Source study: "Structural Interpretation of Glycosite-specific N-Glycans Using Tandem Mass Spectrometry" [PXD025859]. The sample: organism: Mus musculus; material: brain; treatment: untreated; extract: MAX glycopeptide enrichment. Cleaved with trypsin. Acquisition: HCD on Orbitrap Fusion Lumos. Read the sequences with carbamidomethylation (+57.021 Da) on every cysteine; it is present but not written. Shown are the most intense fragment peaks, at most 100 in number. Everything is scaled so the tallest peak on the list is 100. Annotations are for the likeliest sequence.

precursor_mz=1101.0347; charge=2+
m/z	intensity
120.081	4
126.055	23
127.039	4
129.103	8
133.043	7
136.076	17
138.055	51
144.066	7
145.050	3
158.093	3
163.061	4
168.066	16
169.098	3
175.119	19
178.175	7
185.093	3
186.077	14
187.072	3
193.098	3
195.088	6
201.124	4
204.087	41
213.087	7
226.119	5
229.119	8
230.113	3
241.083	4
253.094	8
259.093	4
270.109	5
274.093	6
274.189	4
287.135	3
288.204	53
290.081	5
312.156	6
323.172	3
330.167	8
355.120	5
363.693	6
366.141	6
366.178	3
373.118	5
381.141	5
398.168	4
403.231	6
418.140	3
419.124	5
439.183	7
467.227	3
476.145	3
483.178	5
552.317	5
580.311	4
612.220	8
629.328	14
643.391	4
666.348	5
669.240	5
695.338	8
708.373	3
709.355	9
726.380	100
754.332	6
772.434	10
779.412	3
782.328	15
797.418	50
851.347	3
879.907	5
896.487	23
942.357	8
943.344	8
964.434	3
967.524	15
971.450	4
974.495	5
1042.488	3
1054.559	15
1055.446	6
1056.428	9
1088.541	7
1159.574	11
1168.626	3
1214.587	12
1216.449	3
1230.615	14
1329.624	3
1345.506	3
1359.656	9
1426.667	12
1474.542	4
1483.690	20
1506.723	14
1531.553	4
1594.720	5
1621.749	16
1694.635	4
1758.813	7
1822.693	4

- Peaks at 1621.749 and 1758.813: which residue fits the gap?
  Difference 137.064, in line with histidine (H) (residue mass 137.059).

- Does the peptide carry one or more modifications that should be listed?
  None.

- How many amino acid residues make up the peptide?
  Its length is 19 residues.

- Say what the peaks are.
  120.081: imm. F; 158.093: y1-NH3; 175.119: y1; 201.124: a2; 229.119: b2; 312.156: b3-H2O; 330.167: b3; 552.317: a5; 580.311: b5; 643.391: y5; 695.338: b6; 772.434: y6; 879.907: y15++; 971.450: b8; 974.495: y8; 1042.488: b9; 1088.541: y9; 1159.574: y10; 1230.615: y11; 1359.656: y12; 1506.723: y13; 1621.749: y14; 1758.813: y15

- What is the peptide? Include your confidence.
  VETLHDFEAANSDELNLQR, very high, 99%

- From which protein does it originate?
  Amphiphysin (Amph, Q7TQF7, Mus musculus), residues 618 to 636; it is shared, with other genes numbering 1.

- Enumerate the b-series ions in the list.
  b2, b3, b5, b6, b8 and b9.

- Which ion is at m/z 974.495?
  m/z 974.495 is assigned as y8, that is, the last 8 residues (SDELNLQR), charge 1+.

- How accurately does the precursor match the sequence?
  By calculation the m/z is 1101.0271, which means an error of +6.9 ppm.